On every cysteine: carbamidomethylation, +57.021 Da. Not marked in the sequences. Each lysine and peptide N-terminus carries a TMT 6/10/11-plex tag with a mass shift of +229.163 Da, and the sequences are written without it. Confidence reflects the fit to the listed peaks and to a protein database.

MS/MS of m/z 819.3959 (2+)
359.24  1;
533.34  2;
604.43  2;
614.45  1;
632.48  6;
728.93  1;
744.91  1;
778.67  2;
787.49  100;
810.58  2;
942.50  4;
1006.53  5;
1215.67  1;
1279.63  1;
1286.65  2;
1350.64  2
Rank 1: ESSVPM(ox)CQGELR - 90%
Modifications: oxidation on M6
Molecular formula: C63[13C]4H113N18[15N]O24S2
Theoretical neutral mass: 1636.7752 Da
Share of listed intensity explained: 13%
Protein's organism: Homo sapiens
Precursor neutral mass: 1636.777 Da
Peak labels:
359.24,b1
533.34,b3
614.45,b4-H2O
632.48,b4
1006.53,y8
1350.64,b10

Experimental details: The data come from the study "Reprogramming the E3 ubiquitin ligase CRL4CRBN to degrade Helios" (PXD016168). Species sampled: Homo sapiens. Recorded for this sample: run type: fraction series; strain: Jurkat; material: cells; health: T-cell acute lymphoblastic leukemia cell line; time: 4 hours; tmt channels: vehicle (DMSO) x3, ALV1 1 µM, ALV2 1 µM; fraction: 10. The digestion used trypsin. Recorded with CID fragmentation (instrument: Orbitrap Fusion Lumos). Fragment masses are of low resolution, good to about 0.5 m/z.